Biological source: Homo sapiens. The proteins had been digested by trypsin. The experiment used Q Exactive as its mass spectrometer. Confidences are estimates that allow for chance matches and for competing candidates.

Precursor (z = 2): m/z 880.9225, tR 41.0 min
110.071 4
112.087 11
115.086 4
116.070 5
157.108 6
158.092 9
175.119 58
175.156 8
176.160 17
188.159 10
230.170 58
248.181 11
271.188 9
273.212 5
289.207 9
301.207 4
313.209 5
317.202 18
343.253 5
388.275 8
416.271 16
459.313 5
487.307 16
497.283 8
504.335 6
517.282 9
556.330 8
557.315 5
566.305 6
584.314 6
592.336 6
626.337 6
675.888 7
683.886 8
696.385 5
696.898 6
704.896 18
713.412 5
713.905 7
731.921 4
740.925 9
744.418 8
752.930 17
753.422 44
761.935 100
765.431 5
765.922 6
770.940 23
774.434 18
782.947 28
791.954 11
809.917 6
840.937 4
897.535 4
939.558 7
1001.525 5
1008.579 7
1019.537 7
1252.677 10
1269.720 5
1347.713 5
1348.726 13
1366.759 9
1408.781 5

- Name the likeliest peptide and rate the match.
  [TMT6plex]-SVAS[Phospho]LNRS[Phospho]PERR (very strong)

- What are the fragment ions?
  112.09 imm(R-NH3) | 157.11 y1-H2O | 158.09 y1-NH3 | 175.12 y1 | 230.17 cleaved tag | 289.21 a1 | 313.21 y2-H2O | 317.20 b1 | 388.28 a2 | 416.27 b2 | 459.31 a3 | 487.31 b3 | 556.33 b4-H3PO4 | 557.32 y4 | 626.34 y5-H3PO4 | 939.56 b7-H3PO4

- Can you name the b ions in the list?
  b1, b2 and b3.

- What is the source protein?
  Tyrosine-protein phosphatase non-receptor type 13 (PTPN13, Q12923), residues 1026 to 1037.

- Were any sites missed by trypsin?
  2 found, after R7 and R11.

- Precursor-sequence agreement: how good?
  Computed m/z 880.9240, giving -1.7 ppm error.